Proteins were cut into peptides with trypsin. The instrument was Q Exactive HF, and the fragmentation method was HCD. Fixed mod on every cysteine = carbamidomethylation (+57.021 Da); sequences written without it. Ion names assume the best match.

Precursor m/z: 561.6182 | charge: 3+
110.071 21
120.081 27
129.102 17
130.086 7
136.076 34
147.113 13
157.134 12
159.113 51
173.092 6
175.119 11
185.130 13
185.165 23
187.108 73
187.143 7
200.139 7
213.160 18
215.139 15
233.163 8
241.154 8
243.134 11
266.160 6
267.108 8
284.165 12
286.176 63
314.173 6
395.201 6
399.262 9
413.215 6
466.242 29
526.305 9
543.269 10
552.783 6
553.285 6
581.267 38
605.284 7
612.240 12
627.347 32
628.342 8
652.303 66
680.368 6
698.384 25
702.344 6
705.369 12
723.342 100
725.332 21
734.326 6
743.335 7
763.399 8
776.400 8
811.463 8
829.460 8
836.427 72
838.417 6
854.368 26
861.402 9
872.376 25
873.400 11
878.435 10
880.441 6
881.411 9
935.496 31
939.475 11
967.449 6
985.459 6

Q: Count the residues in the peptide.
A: 14 residues.

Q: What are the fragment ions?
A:
110.07 imm H
129.10 y1-H2O
130.09 y1-NH3
136.08 imm Y
147.11 y1
266.16 y2-H2O
286.18 internal-LAT
314.17 y5(2+)
395.20 y3-H2O
399.26 internal-LATL
413.22 y3
526.31 y4
612.24 b5-H2O
627.35 y5
680.37 y6-H2O
698.38 y6
725.33 b6-H2O
743.34 b6
811.46 y7
854.37 b7-H2O
872.38 b7
967.45 b8-H2O
985.46 b8

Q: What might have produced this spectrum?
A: EEAHYLELATLEHK
P(correct): 99%